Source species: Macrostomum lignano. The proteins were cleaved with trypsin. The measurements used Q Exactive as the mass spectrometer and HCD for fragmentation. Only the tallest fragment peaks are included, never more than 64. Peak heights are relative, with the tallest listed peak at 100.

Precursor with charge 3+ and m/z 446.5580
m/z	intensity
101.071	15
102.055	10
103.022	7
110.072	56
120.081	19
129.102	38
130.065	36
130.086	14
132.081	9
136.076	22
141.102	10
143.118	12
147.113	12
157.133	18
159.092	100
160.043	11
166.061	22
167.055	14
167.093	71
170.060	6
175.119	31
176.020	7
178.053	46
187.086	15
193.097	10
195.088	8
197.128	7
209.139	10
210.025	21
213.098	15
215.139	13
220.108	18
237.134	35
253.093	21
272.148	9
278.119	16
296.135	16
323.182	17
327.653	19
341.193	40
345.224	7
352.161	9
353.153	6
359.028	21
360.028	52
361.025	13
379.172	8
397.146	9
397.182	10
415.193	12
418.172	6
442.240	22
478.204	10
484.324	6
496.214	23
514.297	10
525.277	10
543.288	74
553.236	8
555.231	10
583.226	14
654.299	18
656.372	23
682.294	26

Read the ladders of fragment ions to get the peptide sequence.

Precursor neutral mass is 1336.652 Da (m/z 446.5580, charge state 3+).

Beginning at water plus a proton (19.018), read the y ions from the C-terminus:
y1 147.113: +128.095 = K
y2 341.193: +194.080 = H(+57.02)
y3 442.240: +101.047 = T
y4 543.288: +101.048 = T
y5 656.372: +113.084 = L/I
End of the y ladder to MH+: 681.29 = a stretch of undetermined residues

Series: b; read from: N-terminus; start: a proton (1.007):
b2 237.134: +236.127 = a gap that could be H + V
b3 352.161: +115.027 = D
b5 496.214: +144.053 = a gap that could be G + S
b6 682.294: +186.080 = W

From these steps alone: [236.127]D[144.053]WLTTH[+57.0215]K. Leu and Ile weigh the same, so both are written L.

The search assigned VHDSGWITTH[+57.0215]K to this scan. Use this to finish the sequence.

Gap 236.127 -> VH (236.127)
Gap 144.053 -> SG (144.053)
Whole peptide: calculated 1336.652 Da, measured 1336.652.

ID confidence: 0.90
Fragment matches: immonium W 159.092; y4 543.288; immonium H 110.072; y2 341.193; y1-H2O 129.102; b2 237.134; b6 682.294; y5 656.372; b5 496.214; y3 442.240; a6 654.299; y2-H2O 323.182; y1-NH3 130.086; y1 147.113; y4-H2O 525.277; int. TTH[+57.0215] 397.182; b5-H2O 478.204; a2 209.139; int. HDSG 397.146; b3 352.161; y4++ 272.148; int. TTH[+57.0215]-H2O 379.172